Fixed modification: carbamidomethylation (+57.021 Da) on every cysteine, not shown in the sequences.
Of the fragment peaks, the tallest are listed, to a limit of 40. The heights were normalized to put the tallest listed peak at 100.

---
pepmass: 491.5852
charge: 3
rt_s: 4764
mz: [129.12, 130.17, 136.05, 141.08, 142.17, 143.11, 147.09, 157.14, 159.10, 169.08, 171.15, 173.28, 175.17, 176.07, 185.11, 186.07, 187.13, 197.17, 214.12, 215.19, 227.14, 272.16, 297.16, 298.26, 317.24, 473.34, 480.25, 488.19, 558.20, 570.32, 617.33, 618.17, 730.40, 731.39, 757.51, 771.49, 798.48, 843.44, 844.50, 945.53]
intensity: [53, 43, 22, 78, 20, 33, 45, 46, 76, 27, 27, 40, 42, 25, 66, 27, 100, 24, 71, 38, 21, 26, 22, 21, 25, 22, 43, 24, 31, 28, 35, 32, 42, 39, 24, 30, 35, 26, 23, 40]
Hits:
1. ADGDGLTLLHYAAR (confidence 99%)
Mods: none
Monoisotopic mass: 1471.7419 Da
Error: -5.5 ppm
Bond coverage: 8 of 13
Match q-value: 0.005
Protein's organism: Prymnesium parvum
Fragment ions: 136.05 immonium Y, 157.14 y1-H2O, 159.10 a2, 169.08 b2-H2O, 175.17 y1, 187.13 b2, 317.24 y3, 480.25 y4, 488.19 b10-H2O 2+, 558.20 y10 2+, 617.33 y5, 730.40 y6, 843.44 y7

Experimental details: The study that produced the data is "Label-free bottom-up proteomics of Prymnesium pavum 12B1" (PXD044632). Taxon: Prymnesium parvum. Conditions of this sample: strain: 12B1; material: lyophilized cell pellet; extract: tryptic peptides (urea/SDS lysate). For digestion, trypsin was used. Peptides were fragmented with HCD and the spectra were recorded on Orbitrap Fusion. Fragment masses are of low resolution, good to about 0.5 m/z.